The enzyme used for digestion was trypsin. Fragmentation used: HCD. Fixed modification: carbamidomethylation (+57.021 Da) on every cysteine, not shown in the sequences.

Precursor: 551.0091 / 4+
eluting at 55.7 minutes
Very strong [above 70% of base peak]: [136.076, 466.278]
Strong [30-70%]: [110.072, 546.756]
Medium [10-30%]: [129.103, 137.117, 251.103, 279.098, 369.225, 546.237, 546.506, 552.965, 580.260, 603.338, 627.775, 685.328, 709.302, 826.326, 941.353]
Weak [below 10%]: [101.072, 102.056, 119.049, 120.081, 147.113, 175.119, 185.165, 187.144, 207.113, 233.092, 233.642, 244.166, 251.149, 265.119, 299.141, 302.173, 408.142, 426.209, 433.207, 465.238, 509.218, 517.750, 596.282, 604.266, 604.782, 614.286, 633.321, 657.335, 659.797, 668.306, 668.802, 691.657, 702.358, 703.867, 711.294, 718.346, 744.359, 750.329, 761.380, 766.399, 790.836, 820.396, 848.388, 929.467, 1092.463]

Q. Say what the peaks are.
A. 175.119 y1, 369.225 y3, 466.278 y4, 233.642 y4++, 603.338 y5, 302.173 y5++, 766.399 y6, 929.467 y7, 465.238 y7++, 668.802 y10++, 750.329 y11++, 691.657 y17+++, 702.358 b7, 433.207 b8++, 659.797 y10-H2O++, 426.209 b4-NH3, 614.286 b6-NH3, 685.328 b7-NH3, 848.388 b8-NH3, 1092.463 b10-NH3, 546.237 b10-H2O++, 627.775 b11-H2O++, 709.302 b12-H2O++, 790.836 b13-H2O++, 101.072 a1, 546.506 parent-H2O++++, 251.103 int. DY-CO, 279.098 int. DY, 408.142 int. YED, 102.056 immonium E, 110.072 immonium H, 136.076 immonium Y, 546.756 parent-H2O++++ iso1

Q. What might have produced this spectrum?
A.
* QASRSTAYEDYYYHPPPR: secure, 99%

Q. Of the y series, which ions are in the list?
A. y1, y3, y4, y5, y6, y7, y10, y11 and y17.